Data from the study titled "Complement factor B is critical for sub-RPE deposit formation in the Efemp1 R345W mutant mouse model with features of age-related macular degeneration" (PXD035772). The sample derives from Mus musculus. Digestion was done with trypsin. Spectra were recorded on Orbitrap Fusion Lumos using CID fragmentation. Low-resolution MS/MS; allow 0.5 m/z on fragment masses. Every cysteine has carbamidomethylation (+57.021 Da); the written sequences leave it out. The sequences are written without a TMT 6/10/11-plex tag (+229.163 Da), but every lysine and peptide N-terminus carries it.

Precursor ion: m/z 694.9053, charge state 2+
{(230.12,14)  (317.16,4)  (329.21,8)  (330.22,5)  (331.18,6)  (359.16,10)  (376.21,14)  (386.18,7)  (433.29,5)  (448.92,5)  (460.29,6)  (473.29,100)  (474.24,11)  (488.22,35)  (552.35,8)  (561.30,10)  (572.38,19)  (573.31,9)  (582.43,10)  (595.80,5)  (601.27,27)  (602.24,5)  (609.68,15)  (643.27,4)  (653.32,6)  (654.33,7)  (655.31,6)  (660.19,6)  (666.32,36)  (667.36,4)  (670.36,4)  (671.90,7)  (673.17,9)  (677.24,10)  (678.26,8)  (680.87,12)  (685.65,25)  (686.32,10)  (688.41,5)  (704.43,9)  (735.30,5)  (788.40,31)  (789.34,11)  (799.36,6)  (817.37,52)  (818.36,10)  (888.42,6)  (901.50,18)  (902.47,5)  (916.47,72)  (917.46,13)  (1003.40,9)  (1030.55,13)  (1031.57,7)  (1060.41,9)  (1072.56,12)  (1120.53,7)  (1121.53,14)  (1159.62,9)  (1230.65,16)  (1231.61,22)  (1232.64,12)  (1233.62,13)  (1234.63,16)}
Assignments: 331.18 (a1), 359.16 (b1), 376.21 (y1), 460.29 (a2), 473.29 (y2), 474.24 (y2 iso1), 488.22 (b2), 572.38 (y3), 601.27 (b3), 602.24 (b3 iso1), 670.36 (b4-H2O), 688.41 (b4), 788.40 (y5), 789.34 (y5 iso1), 799.36 (b5-H2O), 817.37 (b5), 818.36 (b5 iso1), 888.42 (a6), 901.50 (y6), 902.47 (y6 iso1), 916.47 (b6), 917.46 (b6 iso1), 1030.55 (y7), 1031.57 (y7 iso1)
Top hit: EEISEVPK (firm, 99%)
Calculated mass: 1387.7964 Da | Precursor mass error: -0.3 ppm | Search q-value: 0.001 | Protein: SWI/SNF complex subunit SMARCC2 (Smarcc2, Q6PDG5) | Species: Mus musculus | Precursor neutral mass: 1387.796 Da